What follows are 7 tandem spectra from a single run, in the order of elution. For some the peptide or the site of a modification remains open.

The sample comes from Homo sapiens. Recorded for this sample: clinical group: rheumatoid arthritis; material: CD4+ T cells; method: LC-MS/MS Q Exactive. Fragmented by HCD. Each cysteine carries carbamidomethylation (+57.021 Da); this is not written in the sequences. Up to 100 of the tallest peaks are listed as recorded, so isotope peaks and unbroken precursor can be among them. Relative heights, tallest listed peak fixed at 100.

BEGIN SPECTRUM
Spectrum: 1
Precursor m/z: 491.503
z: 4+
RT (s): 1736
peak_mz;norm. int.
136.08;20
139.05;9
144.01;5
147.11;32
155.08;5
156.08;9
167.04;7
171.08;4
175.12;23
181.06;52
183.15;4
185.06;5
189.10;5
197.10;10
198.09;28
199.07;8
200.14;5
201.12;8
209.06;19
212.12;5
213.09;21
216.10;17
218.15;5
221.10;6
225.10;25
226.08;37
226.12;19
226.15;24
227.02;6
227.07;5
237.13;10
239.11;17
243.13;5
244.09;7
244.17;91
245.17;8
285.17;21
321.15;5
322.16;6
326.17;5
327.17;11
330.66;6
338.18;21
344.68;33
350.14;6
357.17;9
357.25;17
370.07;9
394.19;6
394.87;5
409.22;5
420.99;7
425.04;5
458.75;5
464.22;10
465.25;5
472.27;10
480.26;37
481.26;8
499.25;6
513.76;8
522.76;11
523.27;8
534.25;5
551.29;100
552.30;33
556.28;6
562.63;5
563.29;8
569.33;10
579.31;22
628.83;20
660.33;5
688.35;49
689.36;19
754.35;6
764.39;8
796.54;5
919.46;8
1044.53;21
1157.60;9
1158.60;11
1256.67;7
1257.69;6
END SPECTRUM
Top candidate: QNPQTHVIENLHAAAYR selected as M+1
Conf.: uncertain
Alternative assignments: Q[+0.9840]NPQTHVIENLHAAAYR, outside chance; QN[+0.9840]PQTHVIENLHAAAYR, outside chance
Protein's organism: Homo sapiens
Peaks accounted for, assuming the first:
| m/z | ion |
|---|---|
| 136.08 | imm Y |
| 175.12 | y1 |
| 216.10 | internal-EN-CO |
| 221.10 | internal-TH-H2O |
| 225.10 | b2-H2O |
| 226.08 | b2-NH3 |
| 226.12 | internal-PQ |
| 237.13 | internal-HV |
| 239.11 | internal-TH |
| 243.13 | internal-IE |
| 244.09 | internal-EN |
| 321.15 | y2-NH3 |
| 327.17 | internal-PQT |
| 338.18 | y2 |
| 344.68 | y6++ |
| 357.17 | internal-IEN |
| 394.19 | b7-H2O++ |
| 409.22 | y3 |
| 464.22 | internal-PQTH |
| 465.25 | y12+++ |
| 480.26 | y4 |
| 481.26 | y4 isotope |
| 513.76 | y9-H2O++ |
| 522.76 | y9++ |
| 523.27 | y9++ isotope |
| 551.29 | y5 |
| 552.30 | y5 isotope |
| 579.31 | y10++ |
| 628.83 | y11++ |
| 688.35 | y6 |
| 689.36 | y6 isotope |
| 1044.53 | y9 |
| 1157.60 | y10 |
| 1158.60 | y10 isotope |
| 1256.67 | y11 |

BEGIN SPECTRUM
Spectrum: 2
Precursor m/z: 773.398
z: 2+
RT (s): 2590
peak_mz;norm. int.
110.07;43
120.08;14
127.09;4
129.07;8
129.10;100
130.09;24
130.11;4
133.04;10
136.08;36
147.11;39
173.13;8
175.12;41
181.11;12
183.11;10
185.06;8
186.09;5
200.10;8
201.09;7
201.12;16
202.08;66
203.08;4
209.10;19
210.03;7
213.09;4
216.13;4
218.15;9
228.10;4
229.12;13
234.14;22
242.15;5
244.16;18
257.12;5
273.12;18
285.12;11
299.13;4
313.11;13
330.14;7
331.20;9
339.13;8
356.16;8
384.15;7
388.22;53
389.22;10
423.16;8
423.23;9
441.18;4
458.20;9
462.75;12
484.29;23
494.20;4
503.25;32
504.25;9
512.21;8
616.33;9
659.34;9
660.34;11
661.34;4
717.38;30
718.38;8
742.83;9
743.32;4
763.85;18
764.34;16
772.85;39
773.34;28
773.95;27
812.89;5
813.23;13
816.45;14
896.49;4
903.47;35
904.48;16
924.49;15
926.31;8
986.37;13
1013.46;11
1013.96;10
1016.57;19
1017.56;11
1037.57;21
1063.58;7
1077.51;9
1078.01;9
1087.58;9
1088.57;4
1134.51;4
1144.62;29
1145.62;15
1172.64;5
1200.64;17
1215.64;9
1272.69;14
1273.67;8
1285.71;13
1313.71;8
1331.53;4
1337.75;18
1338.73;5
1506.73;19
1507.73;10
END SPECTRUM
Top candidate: SNAGAGALSVTIDGPSK selected as M+1
Conf.: probable
Alternative assignments: none found
Protein's organism: Homo sapiens | Residues whose order the peaks leave open: S1-N2
Peaks accounted for:
| m/z | ion |
|---|---|
| 129.10 | y1-H2O |
| 130.09 | y1-NH3 |
| 130.11 | y1-H2O isotope |
| 147.11 | y1 |
| 185.06 | b2-NH3 |
| 186.09 | internal-GAG |
| 200.10 | internal-AGA |
| 202.08 | b2 |
| 203.08 | b2 isotope |
| 216.13 | y2-H2O |
| 234.14 | y2 |
| 242.15 | internal-GAL |
| 257.12 | internal-AGAG |
| 273.12 | b3 |
| 313.11 | b4-NH3 |
| 330.14 | b4 |
| 331.20 | y3 |
| 384.15 | b5-NH3 |
| 388.22 | y4 |
| 389.22 | y4 isotope |
| 441.18 | b6-NH3 |
| 458.20 | b6 |
| 503.25 | y5 |
| 504.25 | y5 isotope |
| 512.21 | b7-NH3 |
| 616.33 | y6 |
| 717.38 | y7 |
| 718.38 | y7 isotope |
| 816.45 | y8 |
| 903.47 | y9 |
| 904.48 | y9 isotope |
| 1016.57 | y10 |
| 1087.58 | y11 |
| 1144.62 | y12 |
| 1145.62 | y12 isotope |
| 1215.64 | y13 |
| 1272.69 | y14 |

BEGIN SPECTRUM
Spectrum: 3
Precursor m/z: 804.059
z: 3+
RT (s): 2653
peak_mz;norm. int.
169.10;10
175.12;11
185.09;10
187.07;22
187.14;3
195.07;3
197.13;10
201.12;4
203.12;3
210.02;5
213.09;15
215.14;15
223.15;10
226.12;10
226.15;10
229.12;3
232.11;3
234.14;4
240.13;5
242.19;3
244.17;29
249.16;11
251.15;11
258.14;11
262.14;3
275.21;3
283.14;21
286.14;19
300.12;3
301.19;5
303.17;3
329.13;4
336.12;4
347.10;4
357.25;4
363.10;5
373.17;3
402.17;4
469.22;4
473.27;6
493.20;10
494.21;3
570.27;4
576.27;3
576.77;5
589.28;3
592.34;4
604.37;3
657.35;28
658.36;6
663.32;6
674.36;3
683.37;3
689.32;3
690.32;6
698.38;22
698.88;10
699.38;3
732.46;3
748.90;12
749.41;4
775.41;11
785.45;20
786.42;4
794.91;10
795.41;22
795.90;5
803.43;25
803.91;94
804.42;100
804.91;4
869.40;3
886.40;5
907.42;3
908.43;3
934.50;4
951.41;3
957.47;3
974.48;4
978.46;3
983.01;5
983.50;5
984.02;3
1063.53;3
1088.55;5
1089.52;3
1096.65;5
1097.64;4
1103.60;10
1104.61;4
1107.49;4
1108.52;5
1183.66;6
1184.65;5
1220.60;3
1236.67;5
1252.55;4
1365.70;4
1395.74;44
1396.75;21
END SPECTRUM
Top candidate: GEVCPANWTPDSPTIKPSPAASK
Conf.: secure
Alternative assignments: none found
Protein's organism: Homo sapiens | Residues whose order the peaks leave open: G1-E2, A6-W8, P10-D11, P13-I15, P17-S18, P19-A21, S22-K23
Peaks accounted for:
| m/z | ion |
|---|---|
| 187.07 | b2 |
| 234.14 | y2 |
| 240.13 | internal-PAA |
| 258.14 | a3 |
| 283.14 | internal-PAN |
| 286.14 | b3 |
| 300.12 | internal-PDS |
| 329.13 | internal-CPA |
| 469.22 | internal-PANW |
| 473.27 | y5 |
| 570.27 | internal-PANWT |
| 592.34 | y12++ |
| 657.35 | y7 |
| 658.36 | y7 isotope |
| 698.38 | y14++ |
| 698.88 | y14++ isotope |
| 699.38 | y14++ 2nd isotope |
| 748.90 | y15++ |
| 785.45 | y8 |
| 934.50 | y18++ |
| 974.48 | y19-NH3++ |
| 983.01 | y19++ |
| 1096.65 | y11 |
| 1097.64 | y11 isotope |
| 1183.66 | y12 |
| 1395.74 | y14 |
| 1396.75 | y14 isotope |

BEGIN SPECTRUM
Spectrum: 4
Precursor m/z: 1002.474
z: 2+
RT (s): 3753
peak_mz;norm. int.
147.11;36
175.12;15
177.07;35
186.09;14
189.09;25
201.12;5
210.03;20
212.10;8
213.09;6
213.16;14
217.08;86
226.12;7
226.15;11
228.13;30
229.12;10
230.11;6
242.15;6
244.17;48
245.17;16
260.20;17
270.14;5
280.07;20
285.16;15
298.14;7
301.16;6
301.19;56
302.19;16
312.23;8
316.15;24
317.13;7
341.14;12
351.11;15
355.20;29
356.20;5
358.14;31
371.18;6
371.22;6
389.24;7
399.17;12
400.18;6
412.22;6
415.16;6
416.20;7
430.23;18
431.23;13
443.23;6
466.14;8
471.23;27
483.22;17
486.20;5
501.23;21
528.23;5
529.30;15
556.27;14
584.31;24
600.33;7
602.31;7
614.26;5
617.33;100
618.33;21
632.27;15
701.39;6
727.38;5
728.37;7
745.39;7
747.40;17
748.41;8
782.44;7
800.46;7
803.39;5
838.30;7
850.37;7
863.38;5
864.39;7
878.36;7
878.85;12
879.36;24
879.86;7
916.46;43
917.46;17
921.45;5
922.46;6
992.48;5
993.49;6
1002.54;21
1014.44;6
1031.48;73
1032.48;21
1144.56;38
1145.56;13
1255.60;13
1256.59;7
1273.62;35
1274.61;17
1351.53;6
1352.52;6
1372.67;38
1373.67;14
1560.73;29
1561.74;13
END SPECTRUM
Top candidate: SEVQGMVELN[+0.9840]GNQPMEIK
Conf.: secure
Alternative assignments: none found
Protein's organism: Homo sapiens | Residues whose order the peaks leave open: S1-E2, G11-N12, P14-M15
Peaks accounted for:
| m/z | ion |
|---|---|
| 147.11 | y1 |
| 186.09 | internal-QG |
| 189.09 | a2 |
| 201.12 | internal-EV-CO |
| 217.08 | b2 |
| 226.12 | internal-QP |
| 228.13 | internal-VQ |
| 229.12 | internal-EV |
| 260.20 | y2 |
| 285.16 | internal-VQG |
| 298.14 | b3-H2O |
| 316.15 | b3 |
| 317.13 | internal-QGM |
| 358.14 | internal-PME |
| 371.22 | y3-H2O |
| 389.24 | y3 |
| 415.16 | internal-N[+0.9840]GNQ |
| 416.20 | internal-VQGM |
| 471.23 | internal-PMEI |
| 483.22 | b5-H2O |
| 486.20 | internal-QPME |
| 501.23 | b5 |
| 614.26 | b6-H2O |
| 617.33 | y5 |
| 618.33 | y5 isotope |
| 632.27 | b6 |
| 727.38 | y6-H2O |
| 728.37 | y6-NH3 |
| 745.39 | y6 |
| 916.46 | y8 |
| 917.46 | y8 isotope |
| 1014.44 | y9-NH3 |
| 1031.48 | y9 |
| 1032.48 | y9 isotope |
| 1144.56 | y10 |
| 1145.56 | y10 isotope |
| 1255.60 | y11-H2O |
| 1273.62 | y11 |
| 1274.61 | y11 isotope |
| 1372.67 | y12 |
| 1373.67 | y12 isotope |
| 1560.73 | y14 |
| 1561.74 | y14 isotope |

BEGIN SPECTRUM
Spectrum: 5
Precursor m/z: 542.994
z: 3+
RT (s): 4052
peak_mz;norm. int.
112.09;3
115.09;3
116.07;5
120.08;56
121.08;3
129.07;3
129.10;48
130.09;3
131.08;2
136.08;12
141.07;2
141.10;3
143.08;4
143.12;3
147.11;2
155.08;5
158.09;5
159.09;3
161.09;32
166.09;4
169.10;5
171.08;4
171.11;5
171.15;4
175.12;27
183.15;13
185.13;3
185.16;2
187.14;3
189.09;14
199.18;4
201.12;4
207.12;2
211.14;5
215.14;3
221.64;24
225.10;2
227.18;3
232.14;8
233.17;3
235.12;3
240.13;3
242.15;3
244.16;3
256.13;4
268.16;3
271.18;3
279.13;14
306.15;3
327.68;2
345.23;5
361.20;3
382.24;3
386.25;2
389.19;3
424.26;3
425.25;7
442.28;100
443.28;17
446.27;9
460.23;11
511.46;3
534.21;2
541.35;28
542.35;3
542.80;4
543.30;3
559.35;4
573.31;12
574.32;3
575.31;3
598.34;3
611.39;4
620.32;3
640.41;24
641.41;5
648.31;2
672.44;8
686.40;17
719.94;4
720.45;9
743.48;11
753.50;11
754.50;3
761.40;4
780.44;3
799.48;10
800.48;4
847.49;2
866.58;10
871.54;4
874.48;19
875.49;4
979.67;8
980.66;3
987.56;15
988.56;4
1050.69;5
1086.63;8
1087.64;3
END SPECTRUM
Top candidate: TSPGPHALLLVVPLGR
Conf.: secure
Alternative assignments: none found
Protein's organism: Homo sapiens | Residues whose order the peaks leave open: T1-S2, P3-H6
Peaks accounted for:
| m/z | ion |
|---|---|
| 112.09 | imm R-NH3 |
| 143.12 | internal-LG-CO |
| 155.08 | internal-PG |
| 158.09 | y1-NH3 |
| 161.09 | a2 |
| 171.08 | b2-H2O |
| 171.11 | internal-LG |
| 175.12 | y1 |
| 183.15 | internal-PL-CO |
| 185.13 | internal-AL |
| 189.09 | b2 |
| 199.18 | internal-LL-CO |
| 207.12 | internal-PH-CO |
| 211.14 | internal-PL |
| 221.64 | y4++ |
| 227.18 | internal-LL |
| 232.14 | y2 |
| 235.12 | internal-PH |
| 268.16 | internal-PLG |
| 271.18 | y5++ |
| 306.15 | internal-PHA |
| 345.23 | y3 |
| 389.19 | internal-PGPH |
| 424.26 | y4-H2O |
| 425.25 | y4-NH3 |
| 442.28 | y4 |
| 443.28 | y4 isotope |
| 460.23 | internal-PGPHA |
| 541.35 | y5 |
| 542.35 | y5 isotope |
| 573.31 | internal-PGPHAL |
| 574.32 | internal-PGPHAL isotope |
| 620.32 | a7 |
| 640.41 | y6 |
| 641.41 | y6 isotope |
| 648.31 | b7 |
| 719.94 | y14++ |
| 753.50 | y7 |
| 754.50 | y7 isotope |
| 761.40 | b8 |
| 866.58 | y8 |
| 874.48 | b9 |
| 875.49 | b9 isotope |
| 979.67 | y9 |
| 987.56 | b10 |
| 988.56 | b10 isotope |
| 1050.69 | y10 |
| 1086.63 | b11 |
| 1087.64 | b11 isotope |

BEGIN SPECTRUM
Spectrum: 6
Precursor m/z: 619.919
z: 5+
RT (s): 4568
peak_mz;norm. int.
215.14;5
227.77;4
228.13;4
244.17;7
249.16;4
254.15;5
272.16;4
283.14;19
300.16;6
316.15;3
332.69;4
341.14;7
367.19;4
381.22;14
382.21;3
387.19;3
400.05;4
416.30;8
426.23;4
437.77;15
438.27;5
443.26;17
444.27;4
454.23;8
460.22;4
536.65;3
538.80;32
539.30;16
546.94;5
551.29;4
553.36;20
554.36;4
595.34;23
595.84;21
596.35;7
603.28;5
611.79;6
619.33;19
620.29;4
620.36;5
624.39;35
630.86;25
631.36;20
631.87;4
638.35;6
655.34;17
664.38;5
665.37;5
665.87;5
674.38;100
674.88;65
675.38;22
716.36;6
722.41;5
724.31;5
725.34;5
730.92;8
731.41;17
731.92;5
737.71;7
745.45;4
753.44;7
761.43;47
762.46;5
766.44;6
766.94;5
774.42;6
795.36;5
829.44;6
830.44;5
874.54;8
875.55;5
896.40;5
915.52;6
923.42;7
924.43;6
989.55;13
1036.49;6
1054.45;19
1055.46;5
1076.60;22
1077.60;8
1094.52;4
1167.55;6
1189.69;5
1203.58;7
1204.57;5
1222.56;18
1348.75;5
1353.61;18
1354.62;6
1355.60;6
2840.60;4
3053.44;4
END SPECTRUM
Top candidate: DALTNAVAHVDDMPNALSALSDLHAHKLR
Conf.: secure
Alternative assignments: none found
Protein's organism: Homo sapiens | Residues whose order the peaks leave open: D1-L3, T4-D12, P14-N15, L23-H24, K27-R29
Peaks accounted for:
| m/z | ion |
|---|---|
| 215.14 | internal-LT |
| 272.16 | a3 |
| 283.14 | internal-PNA |
| 300.16 | b3 |
| 316.15 | internal-LSD |
| 387.19 | internal-ALSD |
| 416.30 | y3 |
| 437.77 | y7++ |
| 438.27 | y7++ isotope |
| 538.80 | y9++ |
| 539.30 | y9++ isotope |
| 553.36 | y4 |
| 554.36 | y4 isotope |
| 595.34 | y10++ |
| 595.84 | y10++ isotope |
| 596.35 | y10++ 2nd isotope |
| 603.28 | b12-NH3++ |
| 611.79 | b12++ |
| 624.39 | y5 |
| 630.86 | y11++ |
| 631.36 | y11++ isotope |
| 631.87 | y11++ 2nd isotope |
| 665.37 | y12-H2O++ |
| 665.87 | y12-H2O++ isotope |
| 674.38 | y12++ |
| 674.88 | y12++ isotope |
| 675.38 | y12++ 2nd isotope |
| 722.41 | y13-NH3++ |
| 730.92 | y13++ |
| 766.44 | y14++ |
| 766.94 | y14++ isotope |
| 874.54 | y7 |
| 989.55 | y8 |
| 1076.60 | y9 |
| 1077.60 | y9 isotope |
| 1189.69 | y10 |
| 1204.57 | b12-H2O |
| 1222.56 | b12 |
| 1353.61 | b13 |
| 1354.62 | b13 isotope |

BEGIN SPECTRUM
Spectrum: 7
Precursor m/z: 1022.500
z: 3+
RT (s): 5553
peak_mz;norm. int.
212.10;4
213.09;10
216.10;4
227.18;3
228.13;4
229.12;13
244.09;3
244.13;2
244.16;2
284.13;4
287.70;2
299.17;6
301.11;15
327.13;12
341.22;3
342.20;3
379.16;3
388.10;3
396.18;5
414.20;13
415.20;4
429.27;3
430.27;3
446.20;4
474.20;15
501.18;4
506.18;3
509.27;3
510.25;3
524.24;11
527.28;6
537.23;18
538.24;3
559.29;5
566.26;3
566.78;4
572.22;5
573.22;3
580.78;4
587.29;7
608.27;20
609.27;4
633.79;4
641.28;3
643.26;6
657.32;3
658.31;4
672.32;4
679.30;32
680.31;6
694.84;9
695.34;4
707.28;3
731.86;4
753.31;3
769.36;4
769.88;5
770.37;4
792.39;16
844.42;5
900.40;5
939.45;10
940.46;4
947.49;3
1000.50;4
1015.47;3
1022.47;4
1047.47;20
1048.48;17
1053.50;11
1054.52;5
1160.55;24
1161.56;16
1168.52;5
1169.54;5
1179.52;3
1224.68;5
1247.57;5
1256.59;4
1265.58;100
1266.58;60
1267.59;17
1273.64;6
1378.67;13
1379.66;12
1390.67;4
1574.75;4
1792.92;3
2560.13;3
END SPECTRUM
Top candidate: IDQGKDDQFLLDGQLLPDNFIAACTEK selected as M+1
Conf.: uncertain
Alternative assignments: IDQGKDDQFLLDGQ[+0.9840]LLPDNFIAACTEK, outside chance
A deamidated peptide is hard to tell from a heavier isotope of the unmodified one.
Protein's organism: Homo sapiens
Peaks accounted for, assuming the first:
| m/z | ion |
|---|---|
| 213.09 | internal-PD |
| 216.10 | internal-DQ-CO |
| 227.18 | internal-LL |
| 229.12 | b2 |
| 244.09 | internal-DQ |
| 244.13 | internal-KD |
| 299.17 | internal-GQL |
| 301.11 | internal-DQG |
| 327.13 | internal-PDN |
| 342.20 | internal-LLD |
| 396.18 | b4-H2O |
| 414.20 | b4 |
| 415.20 | b4 isotope |
| 474.20 | internal-PDNF |
| 506.18 | internal-DDQF |
| 524.24 | b9++ |
| 537.23 | y4 |
| 580.78 | b10++ |
| 608.27 | y5 |
| 609.27 | y5 isotope |
| 657.32 | b6 |
| 658.31 | internal-PDNFIA |
| 679.30 | y6 |
| 680.31 | y6 isotope |
| 694.84 | b12++ |
| 695.34 | b12++ isotope |
| 792.39 | y7 |
| 900.40 | b8 |
| 939.45 | y8 |
| 940.46 | y8 isotope |
| 1000.50 | y18-H2O++ |
| 1047.47 | b9 |
| 1048.48 | b9 isotope |
| 1053.50 | y9 |
| 1054.52 | b19-H2O++ |
| 1160.55 | b10 |
| 1161.56 | b10 isotope |
| 1168.52 | y10 |
| 1247.57 | y11-H2O |
| 1265.58 | y11 |
| 1266.58 | y11 isotope |
| 1267.59 | y11 2nd isotope |
| 1273.64 | b11 |
| 1378.67 | y12 |